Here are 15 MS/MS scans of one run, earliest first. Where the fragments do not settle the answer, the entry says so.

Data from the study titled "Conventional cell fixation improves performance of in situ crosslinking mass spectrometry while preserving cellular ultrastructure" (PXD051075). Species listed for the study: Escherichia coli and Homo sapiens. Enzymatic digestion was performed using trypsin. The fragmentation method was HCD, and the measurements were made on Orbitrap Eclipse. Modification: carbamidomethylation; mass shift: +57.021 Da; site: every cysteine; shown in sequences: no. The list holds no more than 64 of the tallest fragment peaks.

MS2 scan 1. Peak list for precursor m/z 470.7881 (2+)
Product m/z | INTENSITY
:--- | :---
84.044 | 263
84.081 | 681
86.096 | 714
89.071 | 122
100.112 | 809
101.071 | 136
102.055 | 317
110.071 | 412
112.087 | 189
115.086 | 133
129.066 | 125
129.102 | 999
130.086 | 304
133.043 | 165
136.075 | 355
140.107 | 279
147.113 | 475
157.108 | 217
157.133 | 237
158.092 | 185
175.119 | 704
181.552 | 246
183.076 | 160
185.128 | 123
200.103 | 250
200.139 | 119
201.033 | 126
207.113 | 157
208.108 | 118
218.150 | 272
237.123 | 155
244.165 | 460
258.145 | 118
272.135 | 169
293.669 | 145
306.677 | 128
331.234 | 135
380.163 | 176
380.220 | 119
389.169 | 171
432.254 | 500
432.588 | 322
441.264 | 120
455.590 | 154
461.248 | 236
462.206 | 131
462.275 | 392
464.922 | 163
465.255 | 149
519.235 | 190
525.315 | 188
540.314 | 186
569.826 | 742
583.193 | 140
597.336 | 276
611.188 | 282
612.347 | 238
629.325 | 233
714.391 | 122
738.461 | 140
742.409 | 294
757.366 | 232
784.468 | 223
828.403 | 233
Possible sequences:
  RPTLQAVR	0.90
Protein: Rho GTPase-activating protein 12 (ARHGAP12, Q8IWW6)
Order not shown by the fragments: P2-V7
What each peak is: 84.044: immonium Q-NH3, 86.096: immonium L/I, 101.071: immonium Q, 112.087: immonium R-NH3, 157.108: y1-H2O, 158.092: y1-NH3, 175.119: y1, 462.275: precursor-NH3^2, 784.468: y7

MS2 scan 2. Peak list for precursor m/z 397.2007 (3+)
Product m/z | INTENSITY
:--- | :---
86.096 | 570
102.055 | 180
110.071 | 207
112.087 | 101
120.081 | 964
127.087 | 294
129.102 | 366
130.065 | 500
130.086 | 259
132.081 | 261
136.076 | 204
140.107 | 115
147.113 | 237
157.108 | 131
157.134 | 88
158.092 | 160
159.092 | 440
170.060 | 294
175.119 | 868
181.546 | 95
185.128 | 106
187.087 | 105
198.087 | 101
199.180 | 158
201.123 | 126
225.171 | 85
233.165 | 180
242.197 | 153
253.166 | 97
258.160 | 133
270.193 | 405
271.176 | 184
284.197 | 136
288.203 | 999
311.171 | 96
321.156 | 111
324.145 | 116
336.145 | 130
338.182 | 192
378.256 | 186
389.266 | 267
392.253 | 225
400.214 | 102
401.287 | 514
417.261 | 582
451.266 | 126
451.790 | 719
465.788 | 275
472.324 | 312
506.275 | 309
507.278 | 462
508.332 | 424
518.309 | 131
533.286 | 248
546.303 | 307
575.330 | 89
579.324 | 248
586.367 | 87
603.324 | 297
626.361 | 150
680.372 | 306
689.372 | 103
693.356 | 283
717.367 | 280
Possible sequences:
  WWHTGALYR	0.99
Protein: Amino acid transporter heavy chain SLC3A2 (SLC3A2, P08195)
Order not shown by the fragments: W1-H3, G5-A6
What each peak is: 86.096: immonium L/I, 110.071: immonium H, 112.087: immonium R-NH3, 136.076: immonium Y, 157.108: y1-H2O, 158.092: y1-NH3, 159.092: immonium W, 175.119: y1, 321.156: y2-NH3, 338.182: y2, 400.214: y7-H2O^2, 451.266: y3, 579.324: y5, 680.372: y6

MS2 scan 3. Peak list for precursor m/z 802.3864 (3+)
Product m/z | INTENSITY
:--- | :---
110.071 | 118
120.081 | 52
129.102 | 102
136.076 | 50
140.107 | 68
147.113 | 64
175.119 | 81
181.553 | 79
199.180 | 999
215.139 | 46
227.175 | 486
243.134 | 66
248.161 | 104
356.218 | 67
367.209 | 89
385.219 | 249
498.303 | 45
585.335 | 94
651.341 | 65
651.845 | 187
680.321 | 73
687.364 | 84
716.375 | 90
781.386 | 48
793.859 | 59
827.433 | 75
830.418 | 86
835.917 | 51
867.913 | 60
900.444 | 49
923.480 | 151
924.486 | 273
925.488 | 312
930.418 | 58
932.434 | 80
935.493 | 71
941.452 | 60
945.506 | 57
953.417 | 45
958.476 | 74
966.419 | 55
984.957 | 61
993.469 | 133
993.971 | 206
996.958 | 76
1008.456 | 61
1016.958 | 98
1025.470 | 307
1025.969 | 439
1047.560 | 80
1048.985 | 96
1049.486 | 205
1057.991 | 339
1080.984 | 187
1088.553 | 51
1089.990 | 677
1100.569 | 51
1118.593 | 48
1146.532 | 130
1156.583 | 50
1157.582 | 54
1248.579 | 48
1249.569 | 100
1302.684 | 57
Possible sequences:
  LLEGEESRLESGM(ox)QNMSIHTK	0.99
Protein: Keratin, type II cytoskeletal 8 (KRT8, P05787)
Order not shown by the fragments: S7-E10, S11-M13
What each peak is: 110.071: immonium H, 129.102: y1-H2O, 147.113: y1, 199.180: a2, 215.139: int(LE-CO), 227.175: b2, 243.134: int(LE), 248.161: y2, 356.218: b3, 367.209: y3-H2O, 385.219: y3, 498.303: y4, 585.335: y5, 716.375: y6, 830.418: y7, 835.917: y15-CH4SO^2, 867.913: y15^2, 900.444: y16-CH4SO^2, 932.434: y16^2, 941.452: y8-NH3, 958.476: y8, 993.469: y18-CH4SO^2, 993.971: y18-CH4SO^2 13C, 996.958: y17^2, 1016.958: y18-NH3^2, 1025.470: y18^2, 1025.969: y18^2 13C, 1057.991: y19-CH4SO^2, 1080.984: y19-H2O^2, 1089.990: y19^2, 1146.532: y20^2, 1156.583: b10, 1157.582: b10 13C, 1249.569: y11

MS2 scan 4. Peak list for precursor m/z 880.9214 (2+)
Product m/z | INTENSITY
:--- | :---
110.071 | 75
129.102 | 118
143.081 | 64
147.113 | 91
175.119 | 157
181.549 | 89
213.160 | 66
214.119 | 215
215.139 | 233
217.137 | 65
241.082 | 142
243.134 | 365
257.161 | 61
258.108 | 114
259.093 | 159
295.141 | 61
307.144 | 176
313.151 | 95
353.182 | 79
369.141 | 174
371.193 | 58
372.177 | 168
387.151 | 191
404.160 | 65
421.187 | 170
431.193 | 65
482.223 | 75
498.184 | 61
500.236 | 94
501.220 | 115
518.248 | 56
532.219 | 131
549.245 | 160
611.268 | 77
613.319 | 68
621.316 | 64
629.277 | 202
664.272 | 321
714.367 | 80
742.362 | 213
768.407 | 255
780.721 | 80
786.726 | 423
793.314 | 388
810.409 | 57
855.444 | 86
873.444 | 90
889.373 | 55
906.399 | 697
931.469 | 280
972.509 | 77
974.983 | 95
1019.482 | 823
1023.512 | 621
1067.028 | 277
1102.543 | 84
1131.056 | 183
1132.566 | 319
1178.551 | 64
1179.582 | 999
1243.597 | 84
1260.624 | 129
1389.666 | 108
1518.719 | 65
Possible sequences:
  LEEEQIILEDQNCK	0.99
Protein: Myosin-9 (MYH9, P35579)
Order not shown by the fragments: L1-E2
What each peak is: 129.102: y1-H2O, 147.113: y1, 215.139: a2, 241.082: int(EE-H2O), 243.134: b2, 258.108: int(EQ), 259.093: int(EE), 307.144: y2, 353.182: int(EQI-H2O), 369.141: int(EEQ-H2O), 371.193: int(EQI), 372.177: b3, 387.151: int(EEQ), 404.160: y3-NH3, 421.187: y3, 500.236: int(EEQI), 501.220: b4, 532.219: y4-NH3, 549.245: y4, 611.268: b5-H2O, 629.277: b5, 664.272: y5, 714.367: a6, 742.362: b6, 793.314: y6, 855.444: b7, 889.373: y7-NH3, 906.399: y7, 1019.482: y8, 1132.566: y9, 1243.597: y10-NH3, 1260.624: y10, 1389.666: y11, 1518.719: y12

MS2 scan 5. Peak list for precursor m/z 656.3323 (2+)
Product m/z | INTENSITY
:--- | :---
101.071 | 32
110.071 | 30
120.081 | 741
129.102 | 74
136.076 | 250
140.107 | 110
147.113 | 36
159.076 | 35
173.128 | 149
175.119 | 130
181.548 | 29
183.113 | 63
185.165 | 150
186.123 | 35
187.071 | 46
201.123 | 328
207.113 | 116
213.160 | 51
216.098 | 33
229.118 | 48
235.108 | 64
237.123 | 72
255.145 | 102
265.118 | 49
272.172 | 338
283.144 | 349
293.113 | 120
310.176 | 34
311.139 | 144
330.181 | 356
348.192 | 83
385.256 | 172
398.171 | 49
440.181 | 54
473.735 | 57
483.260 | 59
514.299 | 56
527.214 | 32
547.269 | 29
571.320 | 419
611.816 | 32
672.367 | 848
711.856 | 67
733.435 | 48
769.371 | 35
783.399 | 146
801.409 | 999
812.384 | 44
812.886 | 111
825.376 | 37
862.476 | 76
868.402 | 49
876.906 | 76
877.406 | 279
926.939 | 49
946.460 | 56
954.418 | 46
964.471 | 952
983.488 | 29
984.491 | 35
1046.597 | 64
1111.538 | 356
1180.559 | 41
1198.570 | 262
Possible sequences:
  LSFYETGEIPR	0.99
Protein: Nucleolar protein 56 (NOP56, O00567)
Order not shown by the fragments: none
What each peak is: 120.081: immonium F, 136.076: immonium Y, 159.076: int(TG), 173.128: a2, 175.119: y1, 183.113: b2-H2O, 187.071: int(GE), 201.123: b2, 207.113: int(SF-CO), 235.108: int(SF), 255.145: y2-NH3, 265.118: int(YE-CO), 272.172: y2, 283.144: int(FY-CO), 293.113: int(YE), 311.139: int(FY), 330.181: b3-H2O, 348.192: b3, 385.256: y3, 398.171: int(SFY), 440.181: int(FYE), 473.735: y8-H2O^2, 514.299: y4, 527.214: int(SFYE), 547.269: y9-H2O^2, 571.320: y5, 672.367: y6, 783.399: y7-H2O, 801.409: y7, 946.460: y8-H2O, 964.471: y8, 1111.538: y9, 1180.559: y10-H2O, 1198.570: y10

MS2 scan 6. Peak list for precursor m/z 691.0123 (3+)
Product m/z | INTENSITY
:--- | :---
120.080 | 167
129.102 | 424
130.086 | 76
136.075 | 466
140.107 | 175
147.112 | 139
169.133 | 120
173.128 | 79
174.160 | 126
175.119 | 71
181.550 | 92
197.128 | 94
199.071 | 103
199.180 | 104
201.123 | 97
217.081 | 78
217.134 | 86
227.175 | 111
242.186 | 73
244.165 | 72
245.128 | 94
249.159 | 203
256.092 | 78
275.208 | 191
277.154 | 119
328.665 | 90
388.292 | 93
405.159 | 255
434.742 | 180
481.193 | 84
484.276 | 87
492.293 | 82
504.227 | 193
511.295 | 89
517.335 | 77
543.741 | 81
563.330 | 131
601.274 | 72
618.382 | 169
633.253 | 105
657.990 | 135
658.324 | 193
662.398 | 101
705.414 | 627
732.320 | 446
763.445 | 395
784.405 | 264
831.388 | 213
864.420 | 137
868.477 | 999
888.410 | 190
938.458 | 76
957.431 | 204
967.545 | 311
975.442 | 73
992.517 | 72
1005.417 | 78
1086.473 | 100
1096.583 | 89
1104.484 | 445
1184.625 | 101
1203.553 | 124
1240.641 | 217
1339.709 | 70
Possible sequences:
  VPFCPMVGSEVYSTEIKK	0.90
  PVFCPMVGSEVYSTEIKK	0.05
Two adjacent residues could be the other way round.
Protein: RuvB-like 1 (RUVBL1, Q9Y265)
Order not shown by the fragments: none
What each peak is, assuming the first: 120.080: immonium F, 129.102: y1-H2O, 130.086: y1-NH3, 136.075: immonium Y, 147.112: y1, 169.133: a2, 197.128: b2, 199.071: int(SE-H2O), 217.081: int(SE), 217.134: int(PF-CO), 242.186: int(IK), 245.128: int(PF), 275.208: y2, 388.292: y3, 405.159: int(PFC), 434.742: y7^2, 481.193: int(YSTE), 484.276: y8^2, 504.227: b4, 517.335: y4, 601.274: b5, 618.382: y5, 633.253: int(PFCPM), 657.990: y17^3, 658.324: y17^3 13C, 705.414: y6, 732.320: b6, 784.405: y14^2, 831.388: b7, 864.420: y15^2, 868.477: y7, 888.410: b8, 957.431: b9-H2O, 967.545: y8, 975.442: b9, 1086.473: b10-H2O, 1096.583: y9, 1104.484: b10, 1203.553: b11, 1240.641: y11, 1339.709: y12

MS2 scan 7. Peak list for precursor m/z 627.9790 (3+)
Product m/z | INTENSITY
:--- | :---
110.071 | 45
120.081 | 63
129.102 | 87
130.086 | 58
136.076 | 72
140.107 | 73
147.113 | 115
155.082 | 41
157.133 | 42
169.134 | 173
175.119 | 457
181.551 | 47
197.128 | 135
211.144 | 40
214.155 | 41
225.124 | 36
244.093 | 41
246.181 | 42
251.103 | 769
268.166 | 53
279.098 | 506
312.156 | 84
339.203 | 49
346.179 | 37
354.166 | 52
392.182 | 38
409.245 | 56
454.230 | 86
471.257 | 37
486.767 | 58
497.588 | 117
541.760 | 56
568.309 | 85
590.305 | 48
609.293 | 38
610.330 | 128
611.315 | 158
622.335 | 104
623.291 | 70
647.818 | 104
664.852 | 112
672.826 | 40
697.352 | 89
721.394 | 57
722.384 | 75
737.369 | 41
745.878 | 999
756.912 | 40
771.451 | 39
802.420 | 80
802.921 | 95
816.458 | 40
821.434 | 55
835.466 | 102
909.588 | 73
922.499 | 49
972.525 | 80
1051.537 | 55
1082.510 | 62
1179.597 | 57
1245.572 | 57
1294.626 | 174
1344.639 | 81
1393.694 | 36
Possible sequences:
  DYIPVDQEELRDYVK	0.99
Protein: Cytoplasmic dynein 1 heavy chain 1 (DYNC1H1, Q14204)
Order not shown by the fragments: D1-Y2, E9-D12
What each peak is: 129.102: y1-H2O, 130.086: y1-NH3, 136.076: immonium Y, 147.113: y1, 169.134: int(PV-CO), 197.128: int(PV), 211.144: int(IP), 244.093: int(DQ), 246.181: y2, 251.103: a2, 279.098: b2, 312.156: int(PVD), 392.182: b3, 409.245: y3, 497.588: y12^3, 590.305: y9^2, 647.818: y10^2, 697.352: y11^2, 737.369: y12-NH3^2, 745.878: y12^2, 802.420: y13^2, 802.921: y13^2 13C, 922.499: y7, 1051.537: y8, 1179.597: y9, 1294.626: y10, 1393.694: y11

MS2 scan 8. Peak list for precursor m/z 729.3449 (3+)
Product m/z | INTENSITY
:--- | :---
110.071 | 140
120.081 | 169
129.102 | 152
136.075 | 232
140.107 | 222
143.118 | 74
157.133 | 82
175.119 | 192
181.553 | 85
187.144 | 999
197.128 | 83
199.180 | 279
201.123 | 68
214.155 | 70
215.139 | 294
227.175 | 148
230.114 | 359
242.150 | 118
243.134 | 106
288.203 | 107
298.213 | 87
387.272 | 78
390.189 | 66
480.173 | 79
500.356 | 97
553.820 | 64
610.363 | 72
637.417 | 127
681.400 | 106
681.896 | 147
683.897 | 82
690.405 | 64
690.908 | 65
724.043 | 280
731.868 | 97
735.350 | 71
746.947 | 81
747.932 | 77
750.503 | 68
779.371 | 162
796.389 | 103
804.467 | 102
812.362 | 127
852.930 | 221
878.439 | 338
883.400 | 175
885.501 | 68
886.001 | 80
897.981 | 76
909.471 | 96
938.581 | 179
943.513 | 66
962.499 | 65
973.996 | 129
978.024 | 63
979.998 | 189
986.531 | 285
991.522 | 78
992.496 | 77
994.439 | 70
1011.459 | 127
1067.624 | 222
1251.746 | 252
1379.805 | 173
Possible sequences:
  FNEVSSQQAAIQAYEDMVR	0.60
What each peak is: 120.081: immonium F, 136.075: immonium Y, 175.119: y1, 796.389: y14-H2O^2, 812.362: y6, 883.400: y7, 994.439: y8-NH3, 1011.459: y8

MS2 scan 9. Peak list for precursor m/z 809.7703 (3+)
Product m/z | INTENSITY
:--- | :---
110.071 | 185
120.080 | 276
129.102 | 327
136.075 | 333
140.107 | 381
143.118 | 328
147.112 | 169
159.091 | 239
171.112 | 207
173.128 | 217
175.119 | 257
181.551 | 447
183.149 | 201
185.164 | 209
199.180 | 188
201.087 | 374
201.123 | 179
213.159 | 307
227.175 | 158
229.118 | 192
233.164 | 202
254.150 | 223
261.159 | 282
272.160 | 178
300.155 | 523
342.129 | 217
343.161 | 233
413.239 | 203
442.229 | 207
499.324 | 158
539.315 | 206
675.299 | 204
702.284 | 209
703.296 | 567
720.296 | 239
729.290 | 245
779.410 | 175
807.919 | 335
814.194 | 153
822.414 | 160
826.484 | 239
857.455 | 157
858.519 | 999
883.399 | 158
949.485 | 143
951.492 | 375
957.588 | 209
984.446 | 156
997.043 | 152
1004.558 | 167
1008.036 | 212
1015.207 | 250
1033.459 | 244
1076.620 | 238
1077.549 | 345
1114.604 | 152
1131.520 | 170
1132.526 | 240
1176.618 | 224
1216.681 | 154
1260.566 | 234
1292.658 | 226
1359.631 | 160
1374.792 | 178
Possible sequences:
  AEVLISTVGPEDCVVPFLTRPK	0.99
Protein: Methionine--tRNA ligase, cytoplasmic (MARS1, P56192)
Order not shown by the fragments: A1-E2, S6-T7, P10-D12, C13-V14, P16-P21
What each peak is: 120.080: immonium F, 129.102: y1-H2O, 147.112: y1, 201.087: b2, 254.150: int(VGP), 272.160: a3, 300.155: b3, 342.129: int(PED), 413.239: b4, 779.410: y13^2, 807.919: y14^2, 857.455: y15^2, 858.519: y7, 951.492: y17^2, 957.588: y8, 1008.036: y18^2, 1216.681: y10

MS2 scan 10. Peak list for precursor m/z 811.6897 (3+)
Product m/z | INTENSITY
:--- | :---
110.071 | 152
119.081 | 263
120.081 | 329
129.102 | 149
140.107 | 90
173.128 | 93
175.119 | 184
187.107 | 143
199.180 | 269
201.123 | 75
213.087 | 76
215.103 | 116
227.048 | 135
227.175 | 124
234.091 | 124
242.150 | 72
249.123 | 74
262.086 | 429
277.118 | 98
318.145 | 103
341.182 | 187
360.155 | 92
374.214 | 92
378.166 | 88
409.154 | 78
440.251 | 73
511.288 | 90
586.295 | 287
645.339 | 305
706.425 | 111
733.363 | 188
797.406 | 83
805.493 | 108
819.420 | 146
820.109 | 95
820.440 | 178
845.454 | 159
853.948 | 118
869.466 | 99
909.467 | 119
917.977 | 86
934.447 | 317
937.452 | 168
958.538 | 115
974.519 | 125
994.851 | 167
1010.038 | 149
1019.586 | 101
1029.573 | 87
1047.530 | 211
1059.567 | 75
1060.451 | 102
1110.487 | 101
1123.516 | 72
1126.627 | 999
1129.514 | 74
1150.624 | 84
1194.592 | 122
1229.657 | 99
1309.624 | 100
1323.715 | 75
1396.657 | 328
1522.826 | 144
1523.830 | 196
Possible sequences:
  DVVSCFRDEMAGEGFFPDQAR	0.90
Protein: Torsin-4A (TOR4A, Q9NXH8)
Order not shown by the fragments: D1-V2, S4-A11, G12-E13, G14-F15, P17-D18, Q19-A20
What each peak is: 120.081: immonium F, 175.119: y1, 187.107: a2, 215.103: b2, 374.214: y3, 586.295: y5, 733.363: y6, 937.452: y8, 1060.451: y18^2, 1123.516: y10
Likely interfering peptide: TCFETFPDKVAIQLNDTHPALSIPELMR/4 at m/z 811.66, with 262.086: b2, 409.154: b3, 645.339: y5, 845.454: y7, 958.538: y8, 1029.573: y9, 1126.627: y10

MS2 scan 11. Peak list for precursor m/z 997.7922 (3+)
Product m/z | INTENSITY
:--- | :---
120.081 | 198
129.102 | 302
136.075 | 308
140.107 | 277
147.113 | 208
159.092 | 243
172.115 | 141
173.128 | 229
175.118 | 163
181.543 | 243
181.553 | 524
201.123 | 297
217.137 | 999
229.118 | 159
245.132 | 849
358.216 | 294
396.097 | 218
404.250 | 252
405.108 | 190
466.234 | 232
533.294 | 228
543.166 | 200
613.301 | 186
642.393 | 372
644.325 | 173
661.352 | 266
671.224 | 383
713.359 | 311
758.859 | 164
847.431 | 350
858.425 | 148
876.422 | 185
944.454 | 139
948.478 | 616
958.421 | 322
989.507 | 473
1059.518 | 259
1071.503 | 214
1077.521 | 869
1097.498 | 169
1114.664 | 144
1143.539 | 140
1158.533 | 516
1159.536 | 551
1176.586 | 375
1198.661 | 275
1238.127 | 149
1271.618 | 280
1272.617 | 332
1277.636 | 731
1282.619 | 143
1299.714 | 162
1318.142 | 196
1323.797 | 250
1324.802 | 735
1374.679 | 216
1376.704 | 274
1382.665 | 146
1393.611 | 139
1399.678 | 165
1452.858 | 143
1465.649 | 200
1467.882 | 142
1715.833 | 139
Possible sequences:
  QRELADYLCEDAQQLSLEDTFSTMK	0.99
Protein: Inverted formin-2 (INF2, Q27J81)
Order not shown by the fragments: Q1-D6, C9-D11, A12-Q13, E18-T20, S22-M24
What each peak is: 120.081: immonium F, 129.102: y1-H2O, 136.075: immonium Y, 147.113: y1, 405.108: int(CED), 466.234: y4, 613.301: y5, 713.359: b6, 876.422: b7, 958.421: y8, 989.507: b8, 1071.503: y9, 1158.533: y10, 1159.536: y10 13C, 1271.618: y11, 1272.617: y11 13C, 1382.665: y12-NH3, 1393.611: b11, 1399.678: y12
Likely interfering peptide: MLLADQGQSWKEEVVTVETWQEGSLK/3 at m/z 997.83, with 245.132: b2, 358.216: b3, 404.250: y4, 533.294: y5, 661.352: y6, 847.431: y7, 944.454: b9, 948.478: y8, 1077.521: y9, 1176.586: y10, 1277.636: y11, 1376.704: y12

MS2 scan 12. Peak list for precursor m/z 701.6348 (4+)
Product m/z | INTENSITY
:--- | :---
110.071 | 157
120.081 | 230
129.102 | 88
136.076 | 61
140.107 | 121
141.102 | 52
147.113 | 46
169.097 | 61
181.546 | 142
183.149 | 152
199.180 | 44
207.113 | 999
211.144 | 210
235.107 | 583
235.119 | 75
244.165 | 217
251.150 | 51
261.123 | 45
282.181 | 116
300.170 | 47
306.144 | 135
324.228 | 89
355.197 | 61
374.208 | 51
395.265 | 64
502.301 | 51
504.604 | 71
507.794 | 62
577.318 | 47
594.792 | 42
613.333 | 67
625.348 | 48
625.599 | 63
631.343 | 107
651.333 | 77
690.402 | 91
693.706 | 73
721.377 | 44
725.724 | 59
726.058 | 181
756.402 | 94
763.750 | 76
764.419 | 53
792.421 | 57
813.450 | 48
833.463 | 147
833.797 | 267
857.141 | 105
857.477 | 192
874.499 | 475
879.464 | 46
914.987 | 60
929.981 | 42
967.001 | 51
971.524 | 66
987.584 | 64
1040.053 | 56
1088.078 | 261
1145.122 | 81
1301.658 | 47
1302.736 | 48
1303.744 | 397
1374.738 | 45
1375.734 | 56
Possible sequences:
  SFAPILPHLAEEVFQHIPYIKEPK	0.90
Protein: Isoleucine--tRNA ligase, mitochondrial (IARS2, Q9NSE4)
Order not shown by the fragments: S1-F2, P4-L6, P7-H16, P18-E22
What each peak is: 110.071: immonium H, 120.081: immonium F, 129.102: y1-H2O, 136.076: immonium Y, 141.102: int(AP-CO), 147.113: y1, 169.097: int(AP), 183.149: int(PI-CO), 207.113: a2, 211.144: int(PI), 235.107: b2, 235.119: int(PH), 244.165: y2, 251.150: int(HL), 261.123: int(PY), 282.181: int(API), 306.144: b3, 324.228: int(PIL), 355.197: y3-H2O, 374.208: int(IPY), 395.265: int(APIL), 502.301: int(PYIK), 625.348: y21^4, 625.599: y21^4 13C, 631.343: int(PYIKE), 725.724: y18^3, 833.463: y21^3, 833.797: y21^3 13C, 857.141: y22^3, 857.477: y7-NH3, 874.499: y7, 987.584: y8, 1088.078: y18^2

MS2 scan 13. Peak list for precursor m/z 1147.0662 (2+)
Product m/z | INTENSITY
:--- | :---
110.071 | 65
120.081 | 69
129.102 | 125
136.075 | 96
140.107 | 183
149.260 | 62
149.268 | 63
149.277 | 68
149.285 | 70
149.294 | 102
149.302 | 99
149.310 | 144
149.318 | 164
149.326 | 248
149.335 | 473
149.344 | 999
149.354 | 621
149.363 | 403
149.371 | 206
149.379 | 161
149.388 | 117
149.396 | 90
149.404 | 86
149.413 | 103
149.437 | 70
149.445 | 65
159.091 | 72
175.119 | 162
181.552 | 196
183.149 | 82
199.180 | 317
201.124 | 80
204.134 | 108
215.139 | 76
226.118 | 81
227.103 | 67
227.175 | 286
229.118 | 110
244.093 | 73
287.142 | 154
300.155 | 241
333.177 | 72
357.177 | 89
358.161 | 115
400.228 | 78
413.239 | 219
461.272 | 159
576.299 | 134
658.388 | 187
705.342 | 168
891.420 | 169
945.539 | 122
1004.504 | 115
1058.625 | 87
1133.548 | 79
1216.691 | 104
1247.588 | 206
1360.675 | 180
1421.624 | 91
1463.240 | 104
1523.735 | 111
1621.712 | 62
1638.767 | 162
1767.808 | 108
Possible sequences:
  ILADLEDYLNELWEDKEGK	0.99
Order not shown by the fragments: A3-D4, G18-K19
What each peak is: 129.102: y1-H2O, 136.075: immonium Y, 159.091: immonium W, 199.180: a2, 204.134: y2, 227.175: b2, 300.155: int(LAD), 333.177: y3, 357.177: int(LNE), 358.161: int(DLE), 413.239: b4, 461.272: y4, 576.299: y5, 705.342: y6, 891.420: y7, 1004.504: y8, 1133.548: y9, 1247.588: y10, 1360.675: y11, 1523.735: y12, 1638.767: y13, 1767.808: y14
Likely interfering peptide: SDDELLDDFFHDQSTATSQAGTLSSIPTALTR/3 at m/z 1147.21, with 175.119: y1, 658.388: y6, 945.539: y9, 1058.625: y10, 1216.691: y12

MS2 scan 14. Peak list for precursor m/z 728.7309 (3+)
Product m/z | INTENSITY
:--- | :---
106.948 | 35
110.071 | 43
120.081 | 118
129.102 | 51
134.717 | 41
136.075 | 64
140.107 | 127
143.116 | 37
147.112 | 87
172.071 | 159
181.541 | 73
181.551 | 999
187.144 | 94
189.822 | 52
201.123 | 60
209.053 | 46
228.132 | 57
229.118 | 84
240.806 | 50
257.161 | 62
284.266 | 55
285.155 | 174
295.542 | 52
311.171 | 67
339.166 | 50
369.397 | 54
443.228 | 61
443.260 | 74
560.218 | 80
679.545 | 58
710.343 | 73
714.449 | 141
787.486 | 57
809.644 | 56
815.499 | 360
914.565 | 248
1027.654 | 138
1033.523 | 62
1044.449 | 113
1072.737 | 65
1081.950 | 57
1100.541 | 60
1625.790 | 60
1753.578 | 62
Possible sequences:
  GNIAEDTEVDILVTVQNLLK	0.90
Protein: Small subunit processome component 20 homolog (UTP20, O75691)
Order not shown by the fragments: G1-N2, A4-D10, V15-N17
What each peak is: 129.102: y1-H2O, 147.112: y1, 172.071: b2, 187.144: y3^2, 257.161: a3, 285.155: b3, 339.166: b4-NH3, 714.449: y6, 815.499: y7, 914.565: y8, 1027.654: y9, 1044.449: b10

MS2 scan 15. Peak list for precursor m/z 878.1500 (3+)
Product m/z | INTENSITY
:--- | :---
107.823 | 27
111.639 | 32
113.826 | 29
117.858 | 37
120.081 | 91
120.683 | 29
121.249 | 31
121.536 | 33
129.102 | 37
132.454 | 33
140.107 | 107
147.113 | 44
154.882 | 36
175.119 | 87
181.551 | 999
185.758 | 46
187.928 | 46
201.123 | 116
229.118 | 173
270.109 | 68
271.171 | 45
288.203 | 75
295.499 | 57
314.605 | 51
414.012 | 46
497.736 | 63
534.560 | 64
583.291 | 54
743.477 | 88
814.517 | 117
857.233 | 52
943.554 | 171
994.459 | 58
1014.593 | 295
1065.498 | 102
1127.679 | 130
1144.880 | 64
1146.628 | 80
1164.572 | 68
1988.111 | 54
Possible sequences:
  DLLPGDPICSPVAAVLAEATIQLIR	0.90
Protein: Probable E3 ubiquitin-protein ligase HERC1 (HERC1, Q15751)
Order not shown by the fragments: D1-L2, L3-V15, T20-L23
What each peak is: 175.119: y1, 201.123: a2, 229.118: b2, 270.109: int(PGD), 288.203: y2, 743.477: y6, 814.517: y7, 943.554: y8, 1014.593: y9, 1127.679: y10